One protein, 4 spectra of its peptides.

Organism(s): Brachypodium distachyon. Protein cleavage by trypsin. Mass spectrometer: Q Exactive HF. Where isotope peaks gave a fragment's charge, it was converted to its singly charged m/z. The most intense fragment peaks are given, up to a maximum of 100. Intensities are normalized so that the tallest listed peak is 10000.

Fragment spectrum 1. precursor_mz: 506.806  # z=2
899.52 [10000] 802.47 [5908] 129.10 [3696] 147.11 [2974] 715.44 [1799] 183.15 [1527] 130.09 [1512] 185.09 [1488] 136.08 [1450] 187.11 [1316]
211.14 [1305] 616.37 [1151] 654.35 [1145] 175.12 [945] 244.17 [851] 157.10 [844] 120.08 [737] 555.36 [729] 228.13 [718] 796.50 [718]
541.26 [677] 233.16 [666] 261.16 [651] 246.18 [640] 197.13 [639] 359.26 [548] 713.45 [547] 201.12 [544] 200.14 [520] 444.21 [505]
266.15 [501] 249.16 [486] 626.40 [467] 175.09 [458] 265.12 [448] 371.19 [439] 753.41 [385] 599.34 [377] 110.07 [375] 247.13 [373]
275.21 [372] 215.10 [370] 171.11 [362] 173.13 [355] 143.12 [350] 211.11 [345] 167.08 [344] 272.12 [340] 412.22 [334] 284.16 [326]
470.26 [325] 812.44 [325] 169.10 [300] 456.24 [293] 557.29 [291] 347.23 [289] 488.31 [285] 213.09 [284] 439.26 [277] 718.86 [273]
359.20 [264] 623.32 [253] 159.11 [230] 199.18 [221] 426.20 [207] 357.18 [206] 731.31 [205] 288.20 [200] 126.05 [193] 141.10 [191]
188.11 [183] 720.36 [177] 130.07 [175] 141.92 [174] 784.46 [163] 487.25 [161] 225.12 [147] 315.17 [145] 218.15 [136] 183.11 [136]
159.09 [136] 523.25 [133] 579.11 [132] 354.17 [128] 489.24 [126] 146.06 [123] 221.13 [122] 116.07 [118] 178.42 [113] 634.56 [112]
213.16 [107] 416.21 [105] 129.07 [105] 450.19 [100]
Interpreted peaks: y(8) 899.52, y(7) 802.47, y(1)-18 129.10, y(1) 147.11, y(6) 715.44, a(2) 183.15, y(1)-17 130.09, PS internal 185.09, SV internal 187.11, b(2) 211.14, y(5) 616.37, b(6) 654.35, PS-28 internal 157.10, VQ internal 228.13, PSVQE internal 541.26, y(2) 246.18, y(3) 359.26, VQ-28 internal 200.14, SVQE internal 444.21, PSV-18 internal 266.15, QEL internal 371.19, y(5)-17 599.34, PS-18 internal 167.08, PSVQ internal 412.22, PSV internal 284.16, VQEL internal 470.26, SV-18 internal 169.10, y(4) 488.31, SV-28 internal 159.11, VQE internal 357.18, y(7)-18 784.46, SVQ internal 315.17, LV internal 213.16
Peptide call: IPSVQELVK - 99%

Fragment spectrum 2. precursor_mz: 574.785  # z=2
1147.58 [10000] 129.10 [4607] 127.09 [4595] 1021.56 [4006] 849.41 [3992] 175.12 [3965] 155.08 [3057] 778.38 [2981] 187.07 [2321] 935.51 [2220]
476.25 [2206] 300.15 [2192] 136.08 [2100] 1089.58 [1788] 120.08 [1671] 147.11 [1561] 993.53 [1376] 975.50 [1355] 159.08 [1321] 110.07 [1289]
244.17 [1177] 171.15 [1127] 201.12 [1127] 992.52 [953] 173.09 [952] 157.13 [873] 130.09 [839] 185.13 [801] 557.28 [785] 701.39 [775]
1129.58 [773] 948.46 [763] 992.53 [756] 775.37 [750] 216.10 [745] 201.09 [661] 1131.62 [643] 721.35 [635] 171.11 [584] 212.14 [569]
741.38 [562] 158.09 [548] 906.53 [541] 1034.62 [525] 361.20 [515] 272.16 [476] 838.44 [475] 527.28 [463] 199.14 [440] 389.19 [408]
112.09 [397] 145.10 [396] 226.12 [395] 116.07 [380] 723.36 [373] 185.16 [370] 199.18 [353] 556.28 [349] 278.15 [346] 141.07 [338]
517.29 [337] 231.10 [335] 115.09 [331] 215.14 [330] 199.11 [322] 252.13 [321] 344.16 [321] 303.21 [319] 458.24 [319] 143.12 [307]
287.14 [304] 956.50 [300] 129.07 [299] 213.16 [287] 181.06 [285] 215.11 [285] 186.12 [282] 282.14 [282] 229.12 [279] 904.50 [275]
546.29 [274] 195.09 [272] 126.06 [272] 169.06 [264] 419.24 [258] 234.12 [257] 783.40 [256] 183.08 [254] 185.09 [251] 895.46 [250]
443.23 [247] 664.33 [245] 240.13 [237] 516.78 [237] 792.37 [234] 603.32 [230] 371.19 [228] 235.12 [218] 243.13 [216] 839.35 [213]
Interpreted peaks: y(1)-18 129.10, y(9) 849.41, y(8) 778.38, b(2) 187.07, y(4) 476.25, b(3) 300.15, y(1) 147.11, a(2) 159.08, y(1)-17 130.09, y(7) 721.35, a(3) 272.16, y(2) 278.15, y(4)-18 458.24, b(3)-18 282.14, b(2)-18 169.06, y(6) 664.33, b(4) 371.19
Peptide call: DAIAGGSTPTMK - 99%

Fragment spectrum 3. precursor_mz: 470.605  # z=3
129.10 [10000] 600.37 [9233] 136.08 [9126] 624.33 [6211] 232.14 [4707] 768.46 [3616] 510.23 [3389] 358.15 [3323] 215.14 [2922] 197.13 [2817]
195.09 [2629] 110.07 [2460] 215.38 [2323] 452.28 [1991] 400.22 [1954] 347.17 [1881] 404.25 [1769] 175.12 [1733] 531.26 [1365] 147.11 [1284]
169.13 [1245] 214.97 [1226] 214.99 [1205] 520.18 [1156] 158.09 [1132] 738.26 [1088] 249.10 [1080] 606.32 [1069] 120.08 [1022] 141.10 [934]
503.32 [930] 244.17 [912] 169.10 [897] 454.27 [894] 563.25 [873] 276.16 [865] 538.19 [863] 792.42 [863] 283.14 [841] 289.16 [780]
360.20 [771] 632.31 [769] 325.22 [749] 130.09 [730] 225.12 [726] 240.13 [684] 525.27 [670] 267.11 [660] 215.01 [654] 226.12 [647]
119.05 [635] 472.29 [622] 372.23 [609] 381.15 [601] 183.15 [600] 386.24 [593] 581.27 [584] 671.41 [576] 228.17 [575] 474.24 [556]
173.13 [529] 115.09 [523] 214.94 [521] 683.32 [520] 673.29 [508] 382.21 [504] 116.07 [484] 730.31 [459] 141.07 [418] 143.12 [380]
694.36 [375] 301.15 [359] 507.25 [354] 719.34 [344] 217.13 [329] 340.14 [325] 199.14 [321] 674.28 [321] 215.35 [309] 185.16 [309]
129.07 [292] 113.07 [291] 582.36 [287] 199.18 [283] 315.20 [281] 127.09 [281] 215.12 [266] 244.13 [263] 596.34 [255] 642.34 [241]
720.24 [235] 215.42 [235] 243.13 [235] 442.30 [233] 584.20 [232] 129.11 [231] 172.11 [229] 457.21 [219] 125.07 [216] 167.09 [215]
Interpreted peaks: y(1)-18 129.10, y(5) 600.37, b(6)-18 624.33, y(7) 768.46, a(2) 215.14, GDKV internal 400.22, y(3) 404.25, y(1) 147.11, y(4) 503.32, PVKE internal 454.27, y(2) 276.16, b(8)-18 792.42, KVP internal 325.22, y(1)-17 130.09, b(2)-18 225.12, b(5)-18 525.27, y(3)-18 386.24, y(6) 671.41, GDK internal 301.15, y(5)-18 582.36, b(2) 243.13
Peptide call: ELGDKVPAPVKEK - 99%

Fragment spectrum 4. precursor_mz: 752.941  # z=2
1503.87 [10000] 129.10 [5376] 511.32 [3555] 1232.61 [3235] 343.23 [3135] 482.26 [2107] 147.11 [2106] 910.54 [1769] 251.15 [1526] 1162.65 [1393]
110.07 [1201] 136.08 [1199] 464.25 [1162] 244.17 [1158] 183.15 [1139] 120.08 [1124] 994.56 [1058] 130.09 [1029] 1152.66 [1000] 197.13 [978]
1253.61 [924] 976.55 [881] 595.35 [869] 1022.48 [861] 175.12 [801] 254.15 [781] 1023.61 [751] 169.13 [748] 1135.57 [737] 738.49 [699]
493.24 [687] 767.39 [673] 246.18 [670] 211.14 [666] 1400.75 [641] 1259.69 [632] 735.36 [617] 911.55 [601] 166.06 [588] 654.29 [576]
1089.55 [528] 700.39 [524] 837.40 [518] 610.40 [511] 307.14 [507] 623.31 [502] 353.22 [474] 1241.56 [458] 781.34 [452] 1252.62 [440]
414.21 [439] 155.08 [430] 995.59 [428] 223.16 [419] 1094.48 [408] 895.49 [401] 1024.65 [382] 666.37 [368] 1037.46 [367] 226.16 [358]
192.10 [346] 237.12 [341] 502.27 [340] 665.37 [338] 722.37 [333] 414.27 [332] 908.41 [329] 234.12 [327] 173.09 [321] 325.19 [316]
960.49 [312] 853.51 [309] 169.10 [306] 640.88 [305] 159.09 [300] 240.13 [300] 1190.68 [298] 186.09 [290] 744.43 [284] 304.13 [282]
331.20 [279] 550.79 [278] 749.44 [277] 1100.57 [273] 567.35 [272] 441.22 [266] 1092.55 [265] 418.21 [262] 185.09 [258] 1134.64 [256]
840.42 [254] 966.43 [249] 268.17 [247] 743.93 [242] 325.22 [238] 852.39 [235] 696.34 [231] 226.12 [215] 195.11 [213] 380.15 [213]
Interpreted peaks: y(1)-18 129.10, y(5) 511.32, y(3) 343.23, b(4) 482.26, y(1) 147.11, y(9) 910.54, b(11) 1162.65, b(4)-18 464.25, b(9) 994.56, y(1)-17 130.09, y(11) 1152.66, a(2) 197.13, b(9)-18 976.55, b(5) 595.35, y(10) 1023.61, y(7) 738.49, b(7) 767.39, y(2) 246.18, b(12) 1259.69, y(6) 610.40, b(3) 353.22, b(8) 895.49, y(4) 414.27, y(8) 853.51, y(12)^2 640.88, precursor-17^2 744.43, a(5) 567.35, VPA internal 268.17, precursor-18^2 743.93, a(3) 325.22
Peptide call: [-17.0265]-QLKELGDKVPAPVK - 99%

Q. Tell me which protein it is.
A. Uncharacterized protein (LOC100842588, I1ITD0).

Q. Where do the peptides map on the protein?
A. IPSVQELVK (389-397), QLKELGDKVPAPVK (592-605), ELGDKVPAPVKEK (595-607), DAIAGGSTPTMK (617-628).

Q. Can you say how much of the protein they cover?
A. 37/688 residues (5%).